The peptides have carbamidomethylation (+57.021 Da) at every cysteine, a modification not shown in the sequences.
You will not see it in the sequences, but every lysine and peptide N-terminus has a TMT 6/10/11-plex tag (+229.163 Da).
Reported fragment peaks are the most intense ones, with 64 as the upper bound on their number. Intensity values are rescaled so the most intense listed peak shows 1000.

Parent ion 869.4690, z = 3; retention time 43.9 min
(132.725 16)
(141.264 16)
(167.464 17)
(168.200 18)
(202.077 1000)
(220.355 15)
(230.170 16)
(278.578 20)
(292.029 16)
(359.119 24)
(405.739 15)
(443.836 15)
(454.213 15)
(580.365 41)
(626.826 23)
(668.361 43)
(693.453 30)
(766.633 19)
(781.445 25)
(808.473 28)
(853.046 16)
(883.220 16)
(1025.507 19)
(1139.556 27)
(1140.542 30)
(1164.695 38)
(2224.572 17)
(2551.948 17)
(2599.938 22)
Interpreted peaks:
668.361	b4
580.365	y3
693.453	y4
808.473	y5
1139.556	b8
781.445	b5
1025.507	b7
230.170	intact tag
Interpretation: GAYFIEDNIAVGGYVDLGFK (probable)
Formula: C117[13C]8H186N24[15N]2O34
Calculated monoisotopic mass: 2605.3834 Da
Error: +0.7 ppm
Intensity explained: 14%
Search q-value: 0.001
Observed mass: 2605.385 Da

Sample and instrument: This sample is of Chryseobacterium sp. P567 origin. Sample details: strain: WX1; material: cells; time: 24 h; medium: doxycycline degradation medium. The peptides come from proteins digested with trypsin. Peptides were fragmented with HCD and the spectra were recorded on Orbitrap Exploris 480.